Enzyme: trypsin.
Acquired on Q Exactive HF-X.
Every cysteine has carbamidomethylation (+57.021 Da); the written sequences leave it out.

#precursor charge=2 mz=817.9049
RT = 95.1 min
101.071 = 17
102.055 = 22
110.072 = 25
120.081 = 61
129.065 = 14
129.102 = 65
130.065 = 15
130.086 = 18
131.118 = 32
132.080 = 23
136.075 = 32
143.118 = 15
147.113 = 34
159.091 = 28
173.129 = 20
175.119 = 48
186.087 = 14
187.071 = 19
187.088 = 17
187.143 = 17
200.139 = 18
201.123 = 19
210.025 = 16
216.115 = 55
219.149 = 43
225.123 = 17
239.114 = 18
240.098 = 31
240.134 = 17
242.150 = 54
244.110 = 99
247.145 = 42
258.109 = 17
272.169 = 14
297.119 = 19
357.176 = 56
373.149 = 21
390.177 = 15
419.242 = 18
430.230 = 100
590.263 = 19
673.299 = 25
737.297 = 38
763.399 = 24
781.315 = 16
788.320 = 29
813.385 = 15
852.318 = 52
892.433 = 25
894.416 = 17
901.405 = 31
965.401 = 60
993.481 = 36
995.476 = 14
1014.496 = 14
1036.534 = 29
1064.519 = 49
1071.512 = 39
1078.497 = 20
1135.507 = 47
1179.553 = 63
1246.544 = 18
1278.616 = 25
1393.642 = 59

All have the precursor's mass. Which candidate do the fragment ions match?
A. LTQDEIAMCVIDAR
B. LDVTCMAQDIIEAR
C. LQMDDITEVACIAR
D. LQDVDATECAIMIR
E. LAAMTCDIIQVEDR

D (LQDVDATECAIMIR). Matching b and y ions: 1 for A, 1 for B, 3 for C, 11 for D and 1 for E.

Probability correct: 90%
Fragment assignments:
ion	m/z
immonium Q	101.071
immonium E	102.055
y1+	175.119
b2-NH3+	225.123
b2+	242.150
b3+	357.176
y3+	419.242
y6+	763.399
y7+	892.433
y8+	993.481
y9+	1064.519
y10+	1179.553
y11+	1278.616
y12+	1393.642